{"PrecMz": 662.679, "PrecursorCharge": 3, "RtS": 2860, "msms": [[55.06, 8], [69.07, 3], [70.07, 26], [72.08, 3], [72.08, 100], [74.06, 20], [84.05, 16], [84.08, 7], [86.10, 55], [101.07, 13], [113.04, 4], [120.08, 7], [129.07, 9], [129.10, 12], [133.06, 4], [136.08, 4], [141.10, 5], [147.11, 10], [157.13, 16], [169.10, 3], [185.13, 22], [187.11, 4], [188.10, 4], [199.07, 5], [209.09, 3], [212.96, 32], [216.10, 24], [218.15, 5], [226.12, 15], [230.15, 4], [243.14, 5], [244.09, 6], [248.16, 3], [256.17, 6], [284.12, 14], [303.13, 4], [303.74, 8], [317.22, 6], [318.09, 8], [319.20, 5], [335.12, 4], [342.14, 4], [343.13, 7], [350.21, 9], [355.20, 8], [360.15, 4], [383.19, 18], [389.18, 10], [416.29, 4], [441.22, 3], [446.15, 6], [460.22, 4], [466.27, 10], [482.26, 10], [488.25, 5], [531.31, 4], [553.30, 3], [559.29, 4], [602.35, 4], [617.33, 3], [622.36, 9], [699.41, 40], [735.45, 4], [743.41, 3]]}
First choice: AIAPQYVSDDQVPADVVAK
How sure: 99%
Modifications: none
Molecular formula: C88H140N22O30
Share of listed intensity explained: 75%
Cleavages seen: 10 of 18
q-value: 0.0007
Observed mass: 1985.015 Da
Specificity: one end was not made by the enzyme
Order not fixed by the main ion series: A1-I2, P4-V7, S8-V12
Ion assignments: 70.07 is imm. P | 72.08 is imm. V | 74.06 is y1^2 | 84.05 is imm. Q-NH3 | 84.08 is imm. K-NH3 | 86.10 is imm. L/I | 101.07 is imm. Q | 129.10 is y1-H2O | 136.08 is imm. Y | 141.10 is int AP-CO | 147.11 is y1 | 157.13 is a2 | 169.10 is int AP | 185.13 is b2 | 187.11 is int VS | 216.10 is int DQ-CO | 218.15 is y2 | 226.12 is int PQ | 244.09 is int DQ | 256.17 is b3 | 284.12 is int PAD | 317.22 is y3 | 318.09 is int SDD | 350.21 is y7^2 | 383.19 is int VPAD | 389.18 is int PQY | 416.29 is y4 | 446.15 is int SDDQ | 460.22 is int APQY | 482.26 is int PADVV | 488.25 is int PQYV | 531.31 is y5 | 553.30 is int PADVVA | 602.35 is y6 | 699.41 is y7 | 743.41 is b7

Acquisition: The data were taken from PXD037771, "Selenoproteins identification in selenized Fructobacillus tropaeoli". Taxon: Fructobacillus tropaeoli. Experimental condition: strain: CRL 2034; material: cell-free extract; medium: MRSf; time: 24 h growth; extract: size-exclusion chromatography selenium peak fraction, trypsin digest. Protease: trypsin. MS2 spectra: HCD, acquired on Q Exactive HF.